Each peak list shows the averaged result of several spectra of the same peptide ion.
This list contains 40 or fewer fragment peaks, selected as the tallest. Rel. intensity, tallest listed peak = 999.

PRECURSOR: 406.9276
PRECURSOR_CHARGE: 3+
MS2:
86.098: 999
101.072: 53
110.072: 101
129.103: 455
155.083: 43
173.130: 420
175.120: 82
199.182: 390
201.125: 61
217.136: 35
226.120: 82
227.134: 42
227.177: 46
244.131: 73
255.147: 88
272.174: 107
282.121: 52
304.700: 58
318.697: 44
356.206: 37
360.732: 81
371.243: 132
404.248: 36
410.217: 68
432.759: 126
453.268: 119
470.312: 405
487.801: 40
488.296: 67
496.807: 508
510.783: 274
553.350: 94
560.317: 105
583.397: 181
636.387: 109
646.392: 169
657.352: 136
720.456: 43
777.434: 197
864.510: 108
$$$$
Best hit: LIKGSHIVVPR
Assignment confidence: confident, 99%
Not ruled out: -
PTMs: none | Formula: C56H99N17O13 | Protein: Aerobic glycerol-3-phosphate dehydrogenase (glpD, P13035) | Protein positions: 228-238 | Organism: Escherichia coli
Assigned peaks:
86.10  imm L/I
496.81  y9^2+
470.31  y4
199.18  a2
583.40  y5
371.24  y3
432.76  y8^2+
636.39  b6
864.51  y8
272.17  y2
110.07  imm H
553.35  y10^2+
255.15  y2-NH3
175.12  y1
360.73  y6^2+
410.22  int KGSH
488.30  y9-NH3^2+
282.12  int GSH
227.18  b2
318.70  b6^2+
720.46  y6
487.80  y9-H2O^2+
404.25  y7^2+

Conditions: This one is from Escherichia coli. Fragmented using HCD.